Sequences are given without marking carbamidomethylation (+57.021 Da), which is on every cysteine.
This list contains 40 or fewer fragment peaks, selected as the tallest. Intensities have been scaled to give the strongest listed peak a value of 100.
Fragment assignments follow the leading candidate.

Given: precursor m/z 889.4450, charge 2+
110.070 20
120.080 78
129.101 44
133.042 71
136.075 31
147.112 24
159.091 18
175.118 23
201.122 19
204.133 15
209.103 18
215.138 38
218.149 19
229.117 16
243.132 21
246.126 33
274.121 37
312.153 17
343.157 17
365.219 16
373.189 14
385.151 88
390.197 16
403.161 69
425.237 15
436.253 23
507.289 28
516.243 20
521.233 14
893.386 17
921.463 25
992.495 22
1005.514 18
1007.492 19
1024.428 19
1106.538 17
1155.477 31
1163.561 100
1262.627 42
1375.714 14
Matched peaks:
147.112: y1 +K
218.149: y2 +A
365.219: y3 +F
436.253: y4 +A
507.289: y5 +A
921.463: y9
992.495: y10 +A
1106.538: y11 +N
1163.561: y12 +G
1262.627: y13 +V
1375.714: y14 +L
243.132: b2 +EI
403.161: b3 +C
516.243: b4 +L
129.101: y1-H2O
201.122: y2-NH3
385.151: b3-H2O
215.138: a2
246.126: internal IC-CO
274.121: internal IC
373.189: internal CLV
120.080: immonium F
133.042: immonium C(cam)
Peptide call: EICLVGNAGDEIAAFAK, probability 0.99
Formula: C77H124N20O26S | Error: +2.1 ppm | Matched intensity: 73% | Residues whose order the peaks leave open: E1-I2, G9-I12

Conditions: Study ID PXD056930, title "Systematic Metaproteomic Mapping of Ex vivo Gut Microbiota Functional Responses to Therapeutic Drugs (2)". Sample conditions: organism: human gut metagenome; material: feces (ex vivo cultured gut microbiota). The protein sample was treated with trypsin for digestion. Instrument used: Orbitrap Exploris 480. Fragmentation used: HCD.